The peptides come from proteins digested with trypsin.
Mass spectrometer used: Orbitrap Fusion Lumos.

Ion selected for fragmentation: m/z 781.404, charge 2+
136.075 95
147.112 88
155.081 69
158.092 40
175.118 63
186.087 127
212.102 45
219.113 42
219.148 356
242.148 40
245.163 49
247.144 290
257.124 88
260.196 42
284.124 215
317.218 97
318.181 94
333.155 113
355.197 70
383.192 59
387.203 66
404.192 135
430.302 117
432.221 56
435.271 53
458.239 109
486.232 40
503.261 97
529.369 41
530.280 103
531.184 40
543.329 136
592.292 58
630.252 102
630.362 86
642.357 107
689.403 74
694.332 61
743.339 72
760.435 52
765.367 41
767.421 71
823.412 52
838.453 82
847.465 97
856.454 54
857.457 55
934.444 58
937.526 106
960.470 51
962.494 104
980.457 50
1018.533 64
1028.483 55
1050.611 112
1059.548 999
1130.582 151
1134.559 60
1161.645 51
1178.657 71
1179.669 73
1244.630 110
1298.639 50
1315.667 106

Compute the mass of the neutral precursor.
Neutral mass = 2 × (m/z − 1.00728) = 1560.793 Da.

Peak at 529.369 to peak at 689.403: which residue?
The gap amounts to 160.034; the matching residue is cysteine (C) with carbamidomethylation at residue mass 160.031.

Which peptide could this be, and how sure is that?
1. VFANAPDSAC(+57.02)VIGLK (high, 99%)

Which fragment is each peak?
147.112 is y1, 158.092 is internal AN-28, 186.087 is internal AN, 219.113 is internal FA, 219.148 is a2, 247.144 is b2, 257.124 is internal ANA, 260.196 is y2, 317.218 is y3, 318.181 is b3, 333.155 is internal FAN, 404.192 is internal FANA, 430.302 is y4, 432.221 is b4, 486.232 is b5-17, 503.261 is b5, 529.369 is y5, 530.280 is y10^2+, 531.184 is internal PDSAC(+57.02), 630.252 is internal PDSAC(+57.02)V, 689.403 is y6, 760.435 is y7, 847.465 is y8, 962.494 is y9, 1059.548 is y10, 1130.582 is y11, 1244.630 is y12, 1298.639 is y13-17, 1315.667 is y13
Looks chimeric with: GPEVQLVAHSPWLK (2+), giving 155.081 is b2, 284.124 is b3, 383.192 is b4, 543.329 is y4, 630.362 is y5, 767.421 is y6, 838.453 is y7, 937.526 is y8, 1018.533 is b10, 1050.611 is y9